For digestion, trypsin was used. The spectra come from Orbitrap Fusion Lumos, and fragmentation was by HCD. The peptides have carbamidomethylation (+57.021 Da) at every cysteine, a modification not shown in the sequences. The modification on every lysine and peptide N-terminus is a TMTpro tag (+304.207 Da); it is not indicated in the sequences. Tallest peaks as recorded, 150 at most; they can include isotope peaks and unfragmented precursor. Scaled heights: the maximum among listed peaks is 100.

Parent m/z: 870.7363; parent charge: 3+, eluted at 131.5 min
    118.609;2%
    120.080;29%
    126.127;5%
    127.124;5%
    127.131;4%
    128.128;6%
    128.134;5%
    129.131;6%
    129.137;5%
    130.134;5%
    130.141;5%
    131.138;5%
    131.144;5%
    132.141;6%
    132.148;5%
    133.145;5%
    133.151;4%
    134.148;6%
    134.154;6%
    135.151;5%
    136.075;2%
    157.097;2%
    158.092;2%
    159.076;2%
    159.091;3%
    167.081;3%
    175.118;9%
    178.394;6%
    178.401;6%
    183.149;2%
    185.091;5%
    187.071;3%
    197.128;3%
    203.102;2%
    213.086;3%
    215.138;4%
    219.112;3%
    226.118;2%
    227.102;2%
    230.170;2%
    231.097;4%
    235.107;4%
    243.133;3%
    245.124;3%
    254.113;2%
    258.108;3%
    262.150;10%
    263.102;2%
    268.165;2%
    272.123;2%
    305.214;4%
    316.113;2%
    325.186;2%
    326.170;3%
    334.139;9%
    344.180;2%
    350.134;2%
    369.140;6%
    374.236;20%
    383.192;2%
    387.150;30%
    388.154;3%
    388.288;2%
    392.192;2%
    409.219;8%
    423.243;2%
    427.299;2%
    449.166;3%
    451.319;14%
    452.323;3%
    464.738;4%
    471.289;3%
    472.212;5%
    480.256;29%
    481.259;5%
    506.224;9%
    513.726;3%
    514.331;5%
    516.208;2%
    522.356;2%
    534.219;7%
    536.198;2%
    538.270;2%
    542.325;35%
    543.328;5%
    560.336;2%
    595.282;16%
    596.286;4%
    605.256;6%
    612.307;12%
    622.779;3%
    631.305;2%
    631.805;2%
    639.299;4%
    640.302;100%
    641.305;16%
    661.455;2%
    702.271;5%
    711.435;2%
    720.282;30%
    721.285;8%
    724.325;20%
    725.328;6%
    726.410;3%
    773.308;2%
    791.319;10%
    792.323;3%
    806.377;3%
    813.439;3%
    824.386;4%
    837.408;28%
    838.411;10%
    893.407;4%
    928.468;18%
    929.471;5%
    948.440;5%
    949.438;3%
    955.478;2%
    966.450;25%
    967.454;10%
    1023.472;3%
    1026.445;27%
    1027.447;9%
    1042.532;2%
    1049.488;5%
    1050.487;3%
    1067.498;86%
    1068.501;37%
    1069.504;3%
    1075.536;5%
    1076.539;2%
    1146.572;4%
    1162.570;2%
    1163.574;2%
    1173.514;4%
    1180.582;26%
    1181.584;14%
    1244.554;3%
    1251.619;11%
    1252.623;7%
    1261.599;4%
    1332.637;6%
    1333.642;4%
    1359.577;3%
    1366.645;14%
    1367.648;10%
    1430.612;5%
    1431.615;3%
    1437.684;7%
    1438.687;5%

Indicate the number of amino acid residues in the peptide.
Residues: 21.

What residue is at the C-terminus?
R, arginine.

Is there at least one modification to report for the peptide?
Yes, record phosphorylation on S1.

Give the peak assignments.
175.118 (y1+ +R); 262.150 (y2+ +S); 409.219 (y3+ +F); 480.256 (y4+ +A); 595.282 (y5+ +D); 724.325 (y6+ +E); 837.408 (y7+ +L); 966.450 (y8+ +E); 1067.498 (y9+ +T); 1180.582 (y10+ +I); 1251.619 (y11+ +A); 1366.645 (y12+ +D); 1437.684 (y13+ +A); 472.212 (b1+ +S(ph)); 640.302 (b3+ +PA); 824.386 (b5+ +PS); 1026.445 (b7+ +SD); 1173.514 (b8+ +F); 1244.554 (b9+ +A); 1359.577 (b10+ +D); 1430.612 (b11+ +A); 158.092 (y1-NH3+); 245.124 (y2-NH3+); 392.192 (y3-NH3+); 948.440 (y8-H2O+); 1049.488 (y9-H2O+); 1162.570 (y10-H2O+); 471.289 (b2-H3PO4+); 542.325 (b3-H3PO4+); 726.410 (b5-H3PO4+); 806.377 (b5-H2O+); 813.439 (b6-H3PO4+); 893.407 (b6-H2O+); 928.468 (b7-H3PO4+); 1075.536 (b8-H3PO4+); 1146.572 (b9-H3PO4+); 1261.599 (b10-H3PO4+); 1332.637 (b11-H3PO4+); 612.307 (a3+); 157.097 (int. PS-CO); 159.076 (int. AD-CO); 167.081 (int. PS-H2O); 185.091 (int. PS); 187.071 (int. AD); 197.128 (int. IT-H2O); 203.102 (int. TE-CO); 213.086 (int. TE-H2O); 215.138 (int. IT); 219.112 (int. FA); 231.097 (int. TE); 235.107 (int. FS); 243.133 (int. EL); 254.113 (int. PSS-H2O); 258.108 (int. ADA); 263.102 (int. DF); 272.123 (int. PSS); 316.113 (int. EDA); 326.170 (int. ITE-H2O); 334.139 (int. DFA); 344.180 (int. ITE); 350.134 (int. SDF); 387.150 (int. PSSD); 449.166 (int. DFAD); 534.219 (int. PSSDF); 605.256 (int. PSSDFA); 120.080 (Imm-F); 305.214 (cleaved tag); 126.127 (reporter ion); 127.124 (reporter ion); 127.131 (reporter ion); 128.128 (reporter ion); 128.134 (reporter ion); 129.131 (reporter ion); 129.137 (reporter ion); 130.134 (reporter ion); 130.141 (reporter ion); 131.138 (reporter ion); 131.144 (reporter ion); 132.141 (reporter ion); 132.148 (reporter ion); 133.145 (reporter ion); 133.151 (reporter ion); 134.148 (reporter ion); 134.154 (reporter ion); 135.151 (reporter ion); 388.154 (int. PSSD iso1); 481.259 (y4+ iso1); 543.328 (b3-H3PO4+ iso1); 596.286 (y5+ iso1); 641.305 (b3+ iso1); 725.328 (y6+ iso1); 838.411 (y7+ iso1); 929.471 (b7-H3PO4+ iso1); 949.438 (y8-H2O+ iso1); 967.454 (y8+ iso1); 1027.447 (b7+ iso1); 1050.487 (y9-H2O+ iso1); 1068.501 (y9+ iso1); 1069.504 (y9+ iso2); 1076.539 (b8-H3PO4+ iso1); 1163.574 (y10-H2O+ iso1); 1181.584 (y10+ iso1); 1252.623 (y11+ iso1); 1333.642 (b11-H3PO4+ iso1); 1367.648 (y12+ iso1); 1431.615 (b11+ iso1); 1438.687 (y13+ iso1)

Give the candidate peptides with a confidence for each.
1) S(ph)PAPSSDFADAITELEDAFSR [almost certain, 99%]

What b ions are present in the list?
b1, b3, b5, b7, b8, b9, b10 and b11.

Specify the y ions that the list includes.
y1, y2, y3, y4, y5, y6, y7, y8, y9, y10, y11, y12 and y13.

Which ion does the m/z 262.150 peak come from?
m/z 262.150 represents y2+, namely the last 2 residues (SR), charge 1+.

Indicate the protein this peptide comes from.
IQ motif and SEC7 domain-containing protein 1 (IQSEC1, Q6DN90), residues 225 to 245.